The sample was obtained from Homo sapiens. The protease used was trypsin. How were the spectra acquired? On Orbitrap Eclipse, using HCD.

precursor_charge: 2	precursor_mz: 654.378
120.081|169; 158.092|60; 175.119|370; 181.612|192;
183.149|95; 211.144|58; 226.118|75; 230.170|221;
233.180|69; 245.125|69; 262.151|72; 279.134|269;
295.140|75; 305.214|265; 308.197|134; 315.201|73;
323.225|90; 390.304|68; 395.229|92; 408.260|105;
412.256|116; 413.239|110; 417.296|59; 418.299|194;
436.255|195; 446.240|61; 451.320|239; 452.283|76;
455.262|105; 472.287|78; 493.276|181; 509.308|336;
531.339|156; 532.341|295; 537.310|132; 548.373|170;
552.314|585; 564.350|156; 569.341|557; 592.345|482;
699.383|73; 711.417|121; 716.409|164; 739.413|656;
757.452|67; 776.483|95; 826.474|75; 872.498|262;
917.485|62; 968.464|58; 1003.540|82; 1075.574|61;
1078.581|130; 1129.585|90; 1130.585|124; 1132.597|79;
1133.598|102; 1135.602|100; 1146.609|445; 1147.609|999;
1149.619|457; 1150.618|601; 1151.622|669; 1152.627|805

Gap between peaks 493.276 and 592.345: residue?
Gap 99.069: valine (V), residue mass 99.068.

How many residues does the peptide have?
9 residues long.

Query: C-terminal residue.
Residue: arginine (R).

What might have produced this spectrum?
#1 [TMTpro]-MGVFPPISR (0.99)

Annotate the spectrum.
175.119 (y1), 262.151 (y2), 472.287 (y4), 569.341 (y5), 716.409 (y6), 872.498 (y8), 436.255 (b1), 493.276 (b2), 592.345 (b3), 739.413 (b4), 158.092 (y1-NH3), 245.125 (y2-NH3), 455.262 (y4-NH3), 552.314 (y5-NH3), 699.383 (y6-NH3), 408.260 (a1), 564.350 (a3), 711.417 (a4), 308.197 (internal-PPI), 395.229 (internal-PPIS), 120.081 (F immonium), 305.214 (tag ion)

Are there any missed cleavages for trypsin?
Missed sites: 0.

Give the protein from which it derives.
Nuclear pore complex protein Nup155 (NUP155, O75694), residues 106 to 114.

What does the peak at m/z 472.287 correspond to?
The identity of the m/z 472.287 peak is y4: the last 4 residues (PISR), charge 1+.